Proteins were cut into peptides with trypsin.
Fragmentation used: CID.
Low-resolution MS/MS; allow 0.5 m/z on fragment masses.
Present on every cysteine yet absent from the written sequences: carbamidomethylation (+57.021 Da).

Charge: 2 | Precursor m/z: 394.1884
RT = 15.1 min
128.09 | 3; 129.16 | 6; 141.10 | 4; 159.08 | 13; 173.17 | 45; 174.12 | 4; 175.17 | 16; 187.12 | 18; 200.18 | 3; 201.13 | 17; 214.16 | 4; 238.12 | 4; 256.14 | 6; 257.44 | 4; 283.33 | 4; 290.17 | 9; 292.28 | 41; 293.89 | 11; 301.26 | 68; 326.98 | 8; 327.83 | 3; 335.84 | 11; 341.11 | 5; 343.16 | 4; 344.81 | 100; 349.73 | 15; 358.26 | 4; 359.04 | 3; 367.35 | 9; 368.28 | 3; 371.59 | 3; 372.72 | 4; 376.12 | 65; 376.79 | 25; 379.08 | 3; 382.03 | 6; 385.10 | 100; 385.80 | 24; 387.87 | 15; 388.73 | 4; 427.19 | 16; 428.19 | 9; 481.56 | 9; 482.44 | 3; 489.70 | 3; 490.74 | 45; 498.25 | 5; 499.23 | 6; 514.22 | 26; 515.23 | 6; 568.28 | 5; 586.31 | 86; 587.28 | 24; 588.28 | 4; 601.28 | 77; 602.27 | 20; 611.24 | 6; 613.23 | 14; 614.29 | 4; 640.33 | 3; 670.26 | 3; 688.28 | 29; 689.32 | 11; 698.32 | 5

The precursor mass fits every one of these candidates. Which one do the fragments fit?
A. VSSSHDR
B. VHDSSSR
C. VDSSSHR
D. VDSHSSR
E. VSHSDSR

VSSSHDR, labeled A. Number of matched b and y ions: 12 for A, 4 for B, 5 for C, 4 for D and 8 for E.

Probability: 99%
Fragment ions:
  344.81 y6++
  385.10 precursor-H2O++
  601.28 y5
  301.26 y5++
  688.28 y6
  514.22 y4
  602.27 y5 iso1
  187.12 b2
  175.17 y1
  427.19 y3
  613.23 b6
  159.08 a2
  689.32 y6 iso1
  290.17 y2
  515.23 y4 iso1
  256.14 b3-H2O
  498.25 b5
  343.16 b4-H2O
  614.29 b6 iso1
  670.26 y6-H2O